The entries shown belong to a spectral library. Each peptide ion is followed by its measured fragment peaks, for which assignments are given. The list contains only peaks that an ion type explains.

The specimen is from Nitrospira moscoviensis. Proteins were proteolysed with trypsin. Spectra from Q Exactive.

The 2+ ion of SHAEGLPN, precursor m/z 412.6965
70.07 -> 999 (imm. P)
84.04 -> 79 (imm. E-H2O)
86.10 -> 221 (imm. L/I)
102.05 -> 46 (imm. E)
110.07 -> 81 (imm. H)
133.06 -> 98 (y1)
209.10 -> 35 (int. HA)
213.09 -> 191 (y2-NH3)
225.10 -> 192 (b2)
230.11 -> 571 (y2)
296.13 -> 68 (b3)
482.20 -> 129 (b5)
567.28 -> 67 (a6)
595.28 -> 70 (b6)
Match probability: 98%

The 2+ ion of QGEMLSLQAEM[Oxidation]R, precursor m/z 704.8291
101.07 -> 329 (a1)
102.06 -> 242 (imm. E)
104.05 -> 240 (imm. M)
168.08 -> 197 (b2-H2O)
169.06 -> 168 (b2-NH3)
175.12 -> 602 (y1)
186.09 -> 289 (b2)
258.16 -> 260 (y2-CH4SO)
297.12 -> 223 (b3-H2O)
298.10 -> 550 (b3-NH3)
315.13 -> 363 (b3)
429.14 -> 144 (b4-NH3)
522.23 -> 136 (y4)
586.29 -> 288 (y5-CH4SO)
650.29 -> 224 (y5)
763.38 -> 163 (y6)
786.41 -> 999 (y7-CH4SO)
850.40 -> 344 (y7)
963.48 -> 191 (y8)
1094.54 -> 158 (y9)
Match probability: 99%